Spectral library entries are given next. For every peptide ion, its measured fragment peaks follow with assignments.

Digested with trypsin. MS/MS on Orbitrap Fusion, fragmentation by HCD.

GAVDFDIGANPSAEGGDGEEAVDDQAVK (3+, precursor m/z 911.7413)
173.431  177
185.092  89 [internal PS]
187.071  156 [internal EG]
215.103  160 [internal VD]
228.135  134 [b3]
238.119  144
244.093  135 [internal DQ]
246.182  205 [y2]
263.103  148 [internal DF]
286.140  136 [internal AVD]
315.130  89 [internal DQA]
317.218  248 [y3]
341.109  124
343.161  276 [b4]
357.177  134 [internal DIGA]
359.120  244 [internal DDQ]
378.129  268 [internal DFD]
385.171  192 [internal PSAE]
391.161  193
398.130  107
428.250  185 [y4-NH3]
430.157  264 [internal DDQA]
445.277  336 [y4]
471.220  106
477.197  165 [internal VDFD]
490.230  126 [b5]
499.216  113 [internal PSAEGG]
527.173  99
529.226  128
548.236  107
560.303  435 [y5]
587.246  159 [b6-H2O]
601.262  119
605.256  271 [b6]
614.241  282
616.223  100
619.273  214
675.331  1000 [y6]
700.332  101 [b7-H2O]
718.339  251 [b7]
721.382  88
729.309  114
774.399  748 [y7]
800.308  105
845.435  852 [y8]
878.385  116 [y18-H2O++]
878.888  144 [y18-H2O++ 13C]
887.391  274 [y18++]
887.893  511 [y18++ 13C]
929.347  140
943.423  102 [b10-NH3]
956.468  132 [y9-H2O]
960.442  143 [b10]
974.477  577 [y9]
1103.521  163 [y10]
1160.540  418 [y11]
1275.568  153 [y12]
1332.586  136 [y13]
1333.594  146 [y13 13C]
1372.599  87
1389.612  419 [y14]
1518.656  195 [y15]
1590.691  104
1774.768  87
Confidence: 0.99